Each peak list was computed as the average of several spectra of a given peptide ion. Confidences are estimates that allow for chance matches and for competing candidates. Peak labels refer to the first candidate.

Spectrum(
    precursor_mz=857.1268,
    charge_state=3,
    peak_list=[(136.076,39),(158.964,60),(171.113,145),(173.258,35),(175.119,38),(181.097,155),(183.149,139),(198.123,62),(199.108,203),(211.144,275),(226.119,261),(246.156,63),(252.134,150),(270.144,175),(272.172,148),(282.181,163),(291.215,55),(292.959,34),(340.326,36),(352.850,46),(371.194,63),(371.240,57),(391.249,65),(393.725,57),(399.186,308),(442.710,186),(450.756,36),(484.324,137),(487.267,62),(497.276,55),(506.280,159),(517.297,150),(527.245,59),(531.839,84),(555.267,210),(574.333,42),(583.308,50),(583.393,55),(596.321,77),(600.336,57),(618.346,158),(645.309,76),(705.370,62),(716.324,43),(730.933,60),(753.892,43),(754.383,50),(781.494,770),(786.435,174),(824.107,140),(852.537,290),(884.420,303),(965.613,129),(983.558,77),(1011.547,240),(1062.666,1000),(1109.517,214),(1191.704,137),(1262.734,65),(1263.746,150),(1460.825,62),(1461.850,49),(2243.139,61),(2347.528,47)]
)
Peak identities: 175.119 (y1 +R), 272.172 (y2 +P), 371.240 (y3 +V), 484.324 (y4 +L), 583.393 (y5 +V), 781.494 (y7 +PT), 391.249 (y7 2+), 852.537 (y8 +A), 965.613 (y9 +L), 1062.666 (y10 +P), 531.839 (y10 2+), 1191.704 (y11 +E), 1262.734 (y12 +A), 1460.825 (y14 +PT), 730.933 (y14 2+), 716.324 (b4), 884.420 (b6 +PA), 442.710 (b6 2+), 1109.517 (b8 +PQ), 555.267 (b8 2+), 517.297 (b3-H2O), 618.346 (b4-H3PO4), 786.435 (b6-H3PO4), 393.725 (b6-H3PO4 2+), 1011.547 (b8-H3PO4), 506.280 (b8-H3PO4 2+), 645.309 (b10-H2O 2+), 705.370 (b12-H3PO4 2+), 753.892 (b13-H3PO4 2+), 171.113 (internal-PT-CO), 181.097 (internal-PT-H2O), 183.149 (internal-PL-CO), 198.123 (internal-PQ-CO), 199.108 (internal-PT), 211.144 (internal-PL), 226.119 (internal-PQ), 252.134 (internal-PTA-H2O), 270.144 (internal-PTA), 282.181 (internal-PLA), 399.186 (internal-PTAE), 754.383 (b13-H3PO4 2+ isotope), 1461.850 (y14 isotope)
Likeliest peptide: [iTRAQ4plex]-RFST[Phospho]PAPQPTAEPLAPTVLVPR
Chance of being right: 50%
Alternatives: [iTRAQ4plex]-RFS[Phospho]TPAPQPTAEPLAPTVLVPR [45%]
Positional isomers that this scan does not fully resolve.
Taxon: Mus musculus

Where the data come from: Species sampled: Mus musculus. Fragmentation: HCD.